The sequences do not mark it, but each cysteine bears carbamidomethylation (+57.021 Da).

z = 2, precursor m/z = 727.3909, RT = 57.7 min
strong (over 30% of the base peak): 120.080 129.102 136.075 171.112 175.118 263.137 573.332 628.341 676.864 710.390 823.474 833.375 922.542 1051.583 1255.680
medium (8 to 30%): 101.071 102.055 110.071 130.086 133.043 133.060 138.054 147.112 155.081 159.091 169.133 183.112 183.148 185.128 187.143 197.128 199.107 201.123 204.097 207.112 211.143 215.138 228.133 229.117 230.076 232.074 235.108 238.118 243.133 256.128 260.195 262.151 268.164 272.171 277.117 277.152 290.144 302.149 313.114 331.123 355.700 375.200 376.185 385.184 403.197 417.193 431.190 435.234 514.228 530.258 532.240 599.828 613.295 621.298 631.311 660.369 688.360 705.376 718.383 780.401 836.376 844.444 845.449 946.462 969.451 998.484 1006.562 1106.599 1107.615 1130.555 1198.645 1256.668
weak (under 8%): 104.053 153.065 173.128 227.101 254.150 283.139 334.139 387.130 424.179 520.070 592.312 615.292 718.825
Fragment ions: {"175.118": "y1 +R", "290.144": "y2 +D", "573.332": "y5 +GLL", "710.390": "y6 +H", "355.700": "y6(2+)", "823.474": "y7 +I", "922.542": "y8 +V", "1051.583": "y9 +E", "1198.645": "y10 +F", "599.828": "y10(2+)", "1255.680": "y11 +G", "628.341": "y11(2+)", "676.864": "y12(2+) +P", "199.107": "b2 +TP", "256.128": "b3 +G", "403.197": "b4 +F", "532.240": "b5 +E", "631.311": "b6 +V", "238.118": "b3-18", "385.184": "b4-18", "514.228": "b5-18", "613.295": "b6-18", "171.112": "a2", "228.133": "a3", "375.200": "a4", "718.383": "prec-18(2+)", "155.081": "internal PG", "201.123": "internal EV-28", "229.117": "internal EV", "277.117": "internal FE", "302.149": "internal PGF", "334.139": "internal GFE", "376.185": "internal FEV", "431.190": "internal PGFE", "530.258": "internal PGFEV", "102.055": "imm. E", "110.071": "imm. H", "120.080": "imm. F"}
What it could be:
#1 TPGFEVIHGLLDR: near certain, 99%
PTMs: none | Formula: C66H104N18O19 | Intensity explained: 58% | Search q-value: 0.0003 | Source protein: Phenylalanine--tRNA ligase beta subunit (LOC116300149, A0A6P8IBR1) | Precursor neutral mass: 1452.767 Da

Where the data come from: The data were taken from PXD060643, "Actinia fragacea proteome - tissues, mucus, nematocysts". Species sampled: Actinia fragacea. Experimental condition: extract: SDT buffer protein extract, trypsin digest. Digested with trypsin. Spectra from Q Exactive HF.